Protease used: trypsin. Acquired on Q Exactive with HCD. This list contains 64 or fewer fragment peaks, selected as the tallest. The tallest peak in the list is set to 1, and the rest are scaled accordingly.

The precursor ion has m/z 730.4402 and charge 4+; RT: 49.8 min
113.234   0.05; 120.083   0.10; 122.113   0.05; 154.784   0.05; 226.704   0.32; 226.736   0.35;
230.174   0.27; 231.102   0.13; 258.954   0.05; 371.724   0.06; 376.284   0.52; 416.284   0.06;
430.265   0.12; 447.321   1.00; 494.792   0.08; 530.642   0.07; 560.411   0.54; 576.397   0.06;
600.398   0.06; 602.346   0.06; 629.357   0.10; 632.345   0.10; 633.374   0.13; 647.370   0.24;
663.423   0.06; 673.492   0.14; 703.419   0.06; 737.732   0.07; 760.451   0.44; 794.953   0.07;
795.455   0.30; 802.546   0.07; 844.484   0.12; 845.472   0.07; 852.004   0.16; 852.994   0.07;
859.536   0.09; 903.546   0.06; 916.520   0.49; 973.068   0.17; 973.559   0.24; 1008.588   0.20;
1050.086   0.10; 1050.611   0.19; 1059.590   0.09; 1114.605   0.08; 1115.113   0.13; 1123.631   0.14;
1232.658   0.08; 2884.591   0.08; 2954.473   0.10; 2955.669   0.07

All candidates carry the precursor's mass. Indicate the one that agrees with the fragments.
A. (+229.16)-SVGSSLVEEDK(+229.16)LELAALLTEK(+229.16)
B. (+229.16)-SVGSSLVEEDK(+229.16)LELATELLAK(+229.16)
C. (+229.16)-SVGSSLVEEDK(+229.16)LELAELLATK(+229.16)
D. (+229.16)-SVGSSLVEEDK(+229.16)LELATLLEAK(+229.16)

B - (+229.16)-SVGSSLVEEDK(+229.16)LELATELLAK(+229.16).

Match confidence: secure, 99%
Matched peaks:
| m/z | ion |
|---|---|
| 376.284 | y1 |
| 447.321 | y2 |
| 560.411 | y3 |
| 673.492 | y4 |
| 802.546 | y5 |
| 416.284 | b2 |
| 647.370 | b5 |
| 760.451 | b6 |
| 859.536 | b7 |
| 1232.658 | b10 |
| 795.455 | b11++ |
| 852.004 | b12++ |
| 916.520 | b13++ |
| 973.068 | b14++ |
| 1008.588 | b15++ |
| 1123.631 | b17++ |
| 629.357 | b5-H2O |
| 1050.086 | b16-H2O++ |
| 1050.611 | b16-NH3++ |
| 1114.605 | b17-H2O++ |
| 1115.113 | b17-NH3++ |
| 231.102 | int. TE |
| 600.398 | int. K(+229.16)LE |
| 602.346 | int. EDK(+229.16) |
| 230.174 | whole tag |
| 973.559 | b14++ 13C |